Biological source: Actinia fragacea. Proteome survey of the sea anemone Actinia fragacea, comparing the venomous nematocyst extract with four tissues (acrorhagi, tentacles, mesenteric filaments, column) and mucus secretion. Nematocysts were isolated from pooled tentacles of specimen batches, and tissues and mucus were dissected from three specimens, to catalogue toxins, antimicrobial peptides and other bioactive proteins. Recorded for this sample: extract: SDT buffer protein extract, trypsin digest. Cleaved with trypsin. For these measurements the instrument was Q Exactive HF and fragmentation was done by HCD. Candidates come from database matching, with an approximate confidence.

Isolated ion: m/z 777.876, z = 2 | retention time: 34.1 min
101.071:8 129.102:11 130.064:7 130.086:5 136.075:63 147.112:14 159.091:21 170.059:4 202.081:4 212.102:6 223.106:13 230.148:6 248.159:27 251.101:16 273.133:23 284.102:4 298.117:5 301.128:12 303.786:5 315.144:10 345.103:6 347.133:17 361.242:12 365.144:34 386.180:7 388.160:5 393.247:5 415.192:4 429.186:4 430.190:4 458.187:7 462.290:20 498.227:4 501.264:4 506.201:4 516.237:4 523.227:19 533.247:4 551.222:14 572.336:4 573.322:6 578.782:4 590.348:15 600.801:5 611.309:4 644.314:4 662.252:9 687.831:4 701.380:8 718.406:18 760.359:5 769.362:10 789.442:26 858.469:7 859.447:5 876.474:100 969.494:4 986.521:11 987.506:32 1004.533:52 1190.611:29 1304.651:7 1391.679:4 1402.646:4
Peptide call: YSNWQSAQQTLTK, probability 0.99
Modified residues: none
Matched intensity: 87%
Bond coverage: 12 of 12
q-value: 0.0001
Protein match: Sorting nexin-2 (LOC116297462, A0A6P8IA27)
Position in protein: 388-400
Measured neutral mass: 1553.737 Da
Cleavage: one end was not made by the enzyme
Residues whose order the peaks leave open: none
Ions assigned: 101.071 is Q immonium, 129.102 is y1-H2O, 130.086 is y1-NH3, 136.075 is Y immonium, 147.112 is y1, 159.091 is W immonium, 202.081 is int(SN), 223.106 is a2, 230.148 is y2-H2O, 248.159 is y2, 251.101 is b2, 273.133 is int(NW-CO), 301.128 is int(NW), 315.144 is int(WQ), 347.133 is b3-H2O, 361.242 is y3, 365.144 is b3, 388.160 is int(SNW), 415.192 is int(QSAQ), 429.186 is int(NWQ), 462.290 is y4, 523.227 is a4, 551.222 is b4, 572.336 is y5-H2O, 573.322 is y5-NH3, 590.348 is y5, 644.314 is y11-NH3++, 662.252 is b5-NH3, 687.831 is y12-NH3++, 701.380 is y6-NH3, 718.406 is y6, 769.362 is prec-NH3++, 789.442 is y7, 858.469 is y8-H2O, 859.447 is y8-NH3, 876.474 is y8, 986.521 is y9-H2O, 987.506 is y9-NH3, 1004.533 is y9, 1190.611 is y10, 1304.651 is y11, 1391.679 is y12